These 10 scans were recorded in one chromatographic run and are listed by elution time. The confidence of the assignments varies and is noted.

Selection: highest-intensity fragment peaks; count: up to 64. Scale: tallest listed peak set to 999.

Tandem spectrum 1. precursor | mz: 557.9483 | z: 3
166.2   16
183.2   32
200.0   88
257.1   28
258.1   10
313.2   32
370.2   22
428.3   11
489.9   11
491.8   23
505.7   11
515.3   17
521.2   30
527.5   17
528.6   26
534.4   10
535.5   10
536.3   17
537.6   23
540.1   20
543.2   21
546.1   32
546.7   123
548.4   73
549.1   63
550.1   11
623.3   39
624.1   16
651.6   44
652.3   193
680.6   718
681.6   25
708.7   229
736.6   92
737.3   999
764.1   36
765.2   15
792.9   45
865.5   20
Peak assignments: 200.0 = b2; 257.1 = y3-H2O; 313.2 = b3; 370.2 = b4; 491.8 = y15+++; 623.3 = y12++; 652.3 = y13++; 680.6 = y14++; 737.3 = y15++
Shortlist: {"AQIGGPEAGK[Carbamidomethyl]SEQSGAK": "15%", "AQIGGPE[Carbamidomethyl]AGKSEQSGAK": "10%", "AQIGGPEAGKSE[Carbamidomethyl]QSGAK": "10%"}
Neutral mass: 1670.823 Da

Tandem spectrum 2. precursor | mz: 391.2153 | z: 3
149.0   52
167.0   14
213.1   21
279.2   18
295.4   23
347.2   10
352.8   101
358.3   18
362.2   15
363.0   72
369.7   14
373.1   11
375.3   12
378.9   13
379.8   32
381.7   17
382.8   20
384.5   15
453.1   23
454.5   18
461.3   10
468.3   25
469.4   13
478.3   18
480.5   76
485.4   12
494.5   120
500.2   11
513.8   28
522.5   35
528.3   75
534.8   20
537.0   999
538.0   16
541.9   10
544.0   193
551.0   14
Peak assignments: 213.1 = b2; 295.4 = y5++; 352.8 = y6++; 468.3 = b5; 480.5 = y9++; 537.0 = y10++
Shortlist: {"VLSGE[Dehydrated]DKSNIK": "45%", "VLS[Dehydrated]GEDKSNIK": "35%", "VLSGED[Dehydrated]KSNIK": "5%"}
Neutral mass: 1170.624 Da

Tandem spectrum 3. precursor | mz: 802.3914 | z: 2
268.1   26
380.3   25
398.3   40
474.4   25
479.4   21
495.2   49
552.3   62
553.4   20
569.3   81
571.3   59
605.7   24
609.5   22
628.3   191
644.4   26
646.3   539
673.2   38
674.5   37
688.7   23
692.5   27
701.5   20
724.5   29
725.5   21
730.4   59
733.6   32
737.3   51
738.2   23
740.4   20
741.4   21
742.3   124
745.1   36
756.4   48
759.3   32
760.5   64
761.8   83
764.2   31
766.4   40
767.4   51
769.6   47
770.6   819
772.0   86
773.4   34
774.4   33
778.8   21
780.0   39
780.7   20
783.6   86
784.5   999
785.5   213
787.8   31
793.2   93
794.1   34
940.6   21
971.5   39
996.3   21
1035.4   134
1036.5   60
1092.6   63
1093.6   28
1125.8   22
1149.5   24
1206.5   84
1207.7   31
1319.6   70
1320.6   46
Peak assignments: no ion series assigned
Shortlist: no confident match
Neutral mass: 1602.768 Da

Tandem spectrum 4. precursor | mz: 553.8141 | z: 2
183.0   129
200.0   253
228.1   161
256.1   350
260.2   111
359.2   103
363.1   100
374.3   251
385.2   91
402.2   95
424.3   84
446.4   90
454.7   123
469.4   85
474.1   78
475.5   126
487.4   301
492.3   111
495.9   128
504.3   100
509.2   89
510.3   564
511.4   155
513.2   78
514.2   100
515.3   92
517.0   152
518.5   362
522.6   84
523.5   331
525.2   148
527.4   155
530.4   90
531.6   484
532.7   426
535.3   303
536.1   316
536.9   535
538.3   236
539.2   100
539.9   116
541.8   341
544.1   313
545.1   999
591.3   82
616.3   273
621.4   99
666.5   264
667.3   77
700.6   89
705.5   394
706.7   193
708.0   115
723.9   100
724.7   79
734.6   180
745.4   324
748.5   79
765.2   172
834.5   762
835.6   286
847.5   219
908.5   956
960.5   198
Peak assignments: 256.1 = b2-NH3; 260.2 = y2; 359.2 = y3; 374.3 = a3; 385.2 = b3-NH3; 402.2 = b3; 487.4 = y4; 510.3 = y8++; 545.1 = p-H2O++; 705.5 = y6; 706.7 = y6 iso1; 748.5 = b6; 834.5 = y7; 835.6 = y7 iso1; 847.5 = b7; 960.5 = b8
Shortlist: {"SK[Carbamidomethyl]EFAQVIK": "70%"}
Neutral mass: 1105.614 Da

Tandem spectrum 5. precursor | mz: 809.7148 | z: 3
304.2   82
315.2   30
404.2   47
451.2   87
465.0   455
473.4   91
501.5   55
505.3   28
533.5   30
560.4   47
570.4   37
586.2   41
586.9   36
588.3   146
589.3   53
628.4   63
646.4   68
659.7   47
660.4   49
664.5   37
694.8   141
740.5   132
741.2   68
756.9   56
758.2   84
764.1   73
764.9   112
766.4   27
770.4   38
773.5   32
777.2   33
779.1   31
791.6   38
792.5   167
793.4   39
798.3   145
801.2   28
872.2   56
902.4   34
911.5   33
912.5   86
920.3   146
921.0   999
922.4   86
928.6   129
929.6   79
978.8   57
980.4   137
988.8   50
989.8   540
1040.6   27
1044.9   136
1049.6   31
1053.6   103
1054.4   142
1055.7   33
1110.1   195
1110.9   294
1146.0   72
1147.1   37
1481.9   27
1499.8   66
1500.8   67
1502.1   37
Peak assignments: 304.2 = b3-H2O; 451.2 = b4; 465.0 = y9++; 473.4 = y5; 560.4 = a5; 570.4 = b5-H2O; 586.2 = y11++; 588.3 = b5; 589.3 = b5 iso1; 694.8 = y13++; 740.5 = y7-H2O or y20+++; 758.2 = y7 or y21-H2O+++; 779.1 = b14++; 872.2 = y16++; 920.3 = y17++; 928.6 = y9; 929.6 = y9 iso1; 980.4 = y18-H2O++ or y18-NH3++; 1040.6 = b9; 1044.9 = y19-H2O++ or y19-NH3++; 1053.6 = y19++; 1110.1 = y20++; 1499.8 = b13; 1500.8 = b13 iso1
Shortlist: {"HALEHPEPESEQN[Deamidated]GLERPGSGR": "98%"}
Molecular formula: C100H155N33O38
Intensity explained: 40%
Source protein: Ankyrin repeat domain-containing protein 2 (Ankrd2, Q9WV06)
Neutral mass: 2426.123 Da

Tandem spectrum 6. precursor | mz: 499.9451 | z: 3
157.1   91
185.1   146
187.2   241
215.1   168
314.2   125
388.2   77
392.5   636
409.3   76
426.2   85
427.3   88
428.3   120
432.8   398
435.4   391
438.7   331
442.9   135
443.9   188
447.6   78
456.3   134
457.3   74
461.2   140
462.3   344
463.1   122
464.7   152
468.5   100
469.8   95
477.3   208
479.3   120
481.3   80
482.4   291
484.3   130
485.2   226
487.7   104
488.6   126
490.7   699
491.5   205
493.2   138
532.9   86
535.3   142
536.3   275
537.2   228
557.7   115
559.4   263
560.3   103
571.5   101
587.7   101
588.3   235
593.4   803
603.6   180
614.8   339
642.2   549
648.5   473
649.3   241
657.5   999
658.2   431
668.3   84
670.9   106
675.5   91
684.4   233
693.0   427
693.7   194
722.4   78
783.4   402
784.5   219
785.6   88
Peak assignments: no ion series assigned
Shortlist: unassigned
Neutral mass: 1496.813 Da

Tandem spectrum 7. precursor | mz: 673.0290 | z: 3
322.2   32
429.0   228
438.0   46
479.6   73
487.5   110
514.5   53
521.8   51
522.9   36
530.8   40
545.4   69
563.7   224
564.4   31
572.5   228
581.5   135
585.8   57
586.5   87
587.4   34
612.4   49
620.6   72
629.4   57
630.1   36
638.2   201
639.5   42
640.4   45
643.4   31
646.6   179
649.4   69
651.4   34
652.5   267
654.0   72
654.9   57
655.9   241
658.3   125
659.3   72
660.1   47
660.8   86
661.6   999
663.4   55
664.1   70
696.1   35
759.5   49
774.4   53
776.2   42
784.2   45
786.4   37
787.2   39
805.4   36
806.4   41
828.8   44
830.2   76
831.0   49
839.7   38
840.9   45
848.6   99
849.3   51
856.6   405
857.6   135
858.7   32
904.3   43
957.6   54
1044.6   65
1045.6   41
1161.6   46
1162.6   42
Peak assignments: 322.2 = b2; 429.0 = y8++ or b7-H2O++; 487.5 = b8++; 530.8 = b9++; 545.4 = y5; 572.5 = y11++ or b10-H2O++; 581.5 = b10++; 630.1 = b11++; 640.4 = y6-H2O; 649.4 = b5; 658.3 = y6; 759.5 = y7; 848.6 = y16++; 856.6 = y8; 857.6 = y8 iso1; 957.6 = y9; 1044.6 = y10; 1045.6 = y10 iso1; 1161.6 = b10; 1162.6 = b10 iso1
Shortlist: {"[Carbamidomethyl]-YTQKAPQVSTPTLVEAAR": "70%"}
Neutral mass: 2016.065 Da

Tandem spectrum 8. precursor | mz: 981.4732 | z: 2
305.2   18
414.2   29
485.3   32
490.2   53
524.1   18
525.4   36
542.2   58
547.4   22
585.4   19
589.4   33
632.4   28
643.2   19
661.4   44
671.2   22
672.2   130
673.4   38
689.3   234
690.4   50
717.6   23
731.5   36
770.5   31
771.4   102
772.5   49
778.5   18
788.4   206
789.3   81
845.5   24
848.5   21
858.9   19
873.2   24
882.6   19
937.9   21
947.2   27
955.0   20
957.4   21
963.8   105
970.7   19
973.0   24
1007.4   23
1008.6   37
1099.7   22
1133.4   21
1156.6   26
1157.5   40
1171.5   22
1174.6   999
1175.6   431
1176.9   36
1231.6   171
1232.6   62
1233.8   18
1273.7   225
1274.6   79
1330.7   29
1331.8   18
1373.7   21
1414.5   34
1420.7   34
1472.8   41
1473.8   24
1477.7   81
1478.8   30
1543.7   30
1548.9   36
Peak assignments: 305.2 = y3; 414.2 = b4; 485.3 = b5; 490.2 = y5; 542.2 = b6; 589.4 = y6; 661.4 = a7; 672.2 = b7-NH3; 673.4 = b7-NH3 iso1; 689.3 = b7; 690.4 = b7 iso1; 770.5 = b8-H2O; 771.4 = b8-NH3; 772.5 = b8-NH3 iso1; 788.4 = b8; 789.3 = b8 iso1; 848.5 = y8; 1156.6 = y11-H2O; 1157.5 = y11-NH3; 1174.6 = y11; 1175.6 = y11 iso1; 1273.7 = y12; 1274.6 = y12 iso1; 1373.7 = b13; 1420.7 = y13; 1472.8 = b14; 1473.8 = b14 iso1; 1477.7 = y14; 1478.8 = y14 iso1
Shortlist: {"[Carbamidomethyl]-AAVDAGFVPNDMQVGQTGK": "45%", "AAVD[Carbamidomethyl]AGFVPNDMQVGQTGK": "25%"}
Neutral mass: 1960.932 Da

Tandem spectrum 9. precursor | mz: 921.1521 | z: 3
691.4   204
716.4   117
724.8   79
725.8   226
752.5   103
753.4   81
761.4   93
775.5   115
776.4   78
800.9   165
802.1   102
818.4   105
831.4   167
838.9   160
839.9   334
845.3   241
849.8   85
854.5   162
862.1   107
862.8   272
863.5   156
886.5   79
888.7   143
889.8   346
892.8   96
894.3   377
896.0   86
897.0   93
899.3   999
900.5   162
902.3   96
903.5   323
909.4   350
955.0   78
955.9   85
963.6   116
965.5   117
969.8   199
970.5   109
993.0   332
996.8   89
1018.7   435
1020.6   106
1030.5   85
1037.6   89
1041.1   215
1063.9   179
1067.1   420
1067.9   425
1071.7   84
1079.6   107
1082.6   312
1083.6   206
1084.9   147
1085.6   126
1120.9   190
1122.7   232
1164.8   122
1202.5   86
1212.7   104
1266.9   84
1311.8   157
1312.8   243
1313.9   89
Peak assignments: 724.8 = b12++; 725.8 = y13++; 752.5 = y7-H2O; 775.5 = y14++ or b13++; 839.9 = b14++; 888.7 = b15++; 970.5 = b8; 996.8 = b17++; 1067.9 = y19++; 1212.7 = y11 or b10; 1311.8 = b11
Shortlist: {"LDLERETIELVHTEPTN[Deamidated]VAQLPSR": "65%", "LDLERETIELVHTEPTNVAQ[Deamidated]LPSR": "5%"}
Neutral mass: 2760.434 Da

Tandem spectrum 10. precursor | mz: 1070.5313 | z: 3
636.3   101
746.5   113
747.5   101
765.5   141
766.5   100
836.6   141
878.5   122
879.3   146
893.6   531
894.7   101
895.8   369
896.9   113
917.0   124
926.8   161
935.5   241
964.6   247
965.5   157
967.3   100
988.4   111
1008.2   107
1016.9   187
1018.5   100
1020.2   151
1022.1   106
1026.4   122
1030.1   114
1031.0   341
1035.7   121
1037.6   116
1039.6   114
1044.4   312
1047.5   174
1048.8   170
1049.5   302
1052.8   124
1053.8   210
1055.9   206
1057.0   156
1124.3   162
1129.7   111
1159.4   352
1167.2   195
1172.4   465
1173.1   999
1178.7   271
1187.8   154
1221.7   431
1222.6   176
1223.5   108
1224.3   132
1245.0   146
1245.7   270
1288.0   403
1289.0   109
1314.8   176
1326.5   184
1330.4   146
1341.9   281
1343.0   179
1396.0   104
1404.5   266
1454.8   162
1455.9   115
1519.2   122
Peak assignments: 636.3 = y5; 765.5 = y6; 836.6 = y7; 878.5 = b15++; 893.6 = y8; 894.7 = y8 iso1; 964.6 = y9; 965.5 = y9 iso1; 1016.9 = b17++; 1129.7 = b9-NH3; 1159.4 = b20++; 1178.7 = y11; 1187.8 = b21++; 1245.7 = y22++; 1288.0 = b23++; 1314.8 = b11-NH3; 1341.9 = y12; 1343.0 = y12 iso1; 1454.8 = y13; 1455.9 = y13 iso1
Shortlist: {"QGEEFEQK[Carbamidomethyl]IGQPTLLLYVDAGAETMTQR": "20%", "[Carbamidomethyl]-QGEEFEQKIGQPTLLLYVDAGAETMTQR": "5%"}
Neutral mass: 3208.572 Da

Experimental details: The biological material was derived from Mus musculus. Soleus muscle proteins, apparently split into soluble and insoluble fractions, tryptic digestion, LC-MS/MS data-dependent acquisition on LTQ Orbitrap Elite; Mascot search against UniProt, 1% FDR; label-free quantification in Progenesis. Experimental condition: strain: C57BL/6J; material: soleus muscle; treatment: hypergravity. The proteins had been digested by trypsin. The instrument used was LTQ Orbitrap Elite. Fragment tolerance: 0.5 m/z.